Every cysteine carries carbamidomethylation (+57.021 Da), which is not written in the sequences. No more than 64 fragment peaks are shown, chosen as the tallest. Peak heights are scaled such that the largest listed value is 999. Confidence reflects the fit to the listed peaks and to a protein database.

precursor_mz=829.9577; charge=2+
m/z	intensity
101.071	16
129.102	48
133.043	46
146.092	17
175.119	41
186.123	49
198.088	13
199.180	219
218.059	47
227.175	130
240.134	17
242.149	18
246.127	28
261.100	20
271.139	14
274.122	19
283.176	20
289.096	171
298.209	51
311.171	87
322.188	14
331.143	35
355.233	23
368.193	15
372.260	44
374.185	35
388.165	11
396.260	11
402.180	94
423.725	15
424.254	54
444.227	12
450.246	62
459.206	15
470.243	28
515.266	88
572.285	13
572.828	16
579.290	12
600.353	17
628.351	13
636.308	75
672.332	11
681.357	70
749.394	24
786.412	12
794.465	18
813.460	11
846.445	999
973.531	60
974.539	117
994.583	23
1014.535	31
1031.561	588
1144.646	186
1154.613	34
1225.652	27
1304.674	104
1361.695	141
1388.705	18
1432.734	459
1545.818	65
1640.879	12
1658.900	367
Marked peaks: 101.071 (Q immonium) | 133.043 (C(cam) immonium) | 175.119 (y1+) | 186.123 (internal GK) | 199.180 (a2+) | 218.059 (internal GC) | 227.175 (b2+) | 242.149 (internal IAG) | 246.127 (internal CI-CO) | 274.122 (internal CI) | 283.176 (internal GKP) | 289.096 (internal AGC) | 298.209 (b3+) | 322.188 (y2+) | 331.143 (internal GCI) | 355.233 (b4+) | 388.165 (internal GCIG) | 396.260 (internal IGKP) | 402.180 (internal IAGC) | 423.725 (y7++) | 450.246 (y3+) | 515.266 (b5+) | 572.828 (y10++) | 579.290 (y4+) | 600.353 (a6+) | 628.351 (b6+) | 636.308 (y5+) | 672.332 (internal PLGEQF) | 681.357 (y12++) | 749.394 (y6+) | 813.460 (b8+) | 846.445 (y7+) | 974.539 (y8+) | 1014.535 (y9-NH3+) | 1031.561 (y9+) | 1144.646 (y10+) | 1304.674 (y11+) | 1361.695 (y12+) | 1432.734 (y13+) | 1545.818 (y14+) | 1658.900 (p+)
Sequences that fit:
  LIAGCIGKPLGEQFR 99%
Molecular formula: C74H123N21O20S
Mass error: +2.1 ppm
Matched intensity: 88%
Bonds covered: 14 of 14
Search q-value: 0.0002

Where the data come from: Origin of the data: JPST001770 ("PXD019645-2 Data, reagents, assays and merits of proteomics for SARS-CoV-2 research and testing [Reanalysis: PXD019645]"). Cell line proteomes, deep-scale with peptide fractionation; LC-MS/MS on an Orbitrap Fusion Lumos; reanalysed with MaxQuant. Enzyme: trypsin. Data acquired on Orbitrap Fusion Lumos.